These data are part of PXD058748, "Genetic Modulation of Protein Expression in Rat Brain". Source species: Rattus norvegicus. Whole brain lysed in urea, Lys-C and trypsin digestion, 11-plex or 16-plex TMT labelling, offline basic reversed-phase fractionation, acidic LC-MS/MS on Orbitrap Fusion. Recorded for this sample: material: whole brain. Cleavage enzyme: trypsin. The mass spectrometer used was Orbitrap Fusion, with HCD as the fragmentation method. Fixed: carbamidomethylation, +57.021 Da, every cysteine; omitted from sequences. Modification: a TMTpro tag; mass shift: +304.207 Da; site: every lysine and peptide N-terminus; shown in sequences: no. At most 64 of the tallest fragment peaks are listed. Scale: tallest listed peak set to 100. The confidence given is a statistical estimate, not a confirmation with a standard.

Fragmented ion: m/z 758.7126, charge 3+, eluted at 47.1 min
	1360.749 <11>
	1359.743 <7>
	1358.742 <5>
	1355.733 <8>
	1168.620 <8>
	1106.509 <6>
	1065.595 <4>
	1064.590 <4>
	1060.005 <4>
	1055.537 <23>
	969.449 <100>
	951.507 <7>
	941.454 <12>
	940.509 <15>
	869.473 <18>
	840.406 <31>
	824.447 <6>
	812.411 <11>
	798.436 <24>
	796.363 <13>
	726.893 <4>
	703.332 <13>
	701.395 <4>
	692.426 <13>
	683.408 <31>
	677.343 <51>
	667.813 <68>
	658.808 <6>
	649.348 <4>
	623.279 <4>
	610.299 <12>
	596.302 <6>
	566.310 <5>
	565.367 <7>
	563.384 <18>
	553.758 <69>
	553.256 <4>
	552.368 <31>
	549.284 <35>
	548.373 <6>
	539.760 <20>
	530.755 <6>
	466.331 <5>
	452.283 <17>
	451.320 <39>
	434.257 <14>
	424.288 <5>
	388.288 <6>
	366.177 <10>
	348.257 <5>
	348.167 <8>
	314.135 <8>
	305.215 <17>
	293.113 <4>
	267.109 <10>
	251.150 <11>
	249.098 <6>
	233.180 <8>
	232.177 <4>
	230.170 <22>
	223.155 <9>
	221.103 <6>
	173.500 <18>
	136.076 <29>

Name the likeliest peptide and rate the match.
EDQYEHLDAADMTK
Est. probability: 99%

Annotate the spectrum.
mz,ion
136.076,imm. Y
223.155,internal HL-CO
249.098,internal EH-H2O
251.150,internal HL
267.109,internal EH
293.113,internal YE
305.215,intact tag
366.177,internal HLD
434.257,b1+
451.320,y1+
549.284,b2+
552.368,y2+
553.758,b6++
610.299,b7++
649.348,a3+
658.808,b8-H2O++
667.813,b8++
677.343,b3+
683.408,y3+
703.332,b9++
796.363,b11++
798.436,y4+
812.411,a4+
840.406,b4+
869.473,y5+
940.509,y6+
941.454,a5+
969.449,b5+
1055.537,y7+
1106.509,b6+
1168.620,y8+

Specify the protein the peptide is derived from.
Heat shock 70 kDa protein 4 (Hspa4, O88600), residues 720 to 733.

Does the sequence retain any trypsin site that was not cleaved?
No missed cleavages.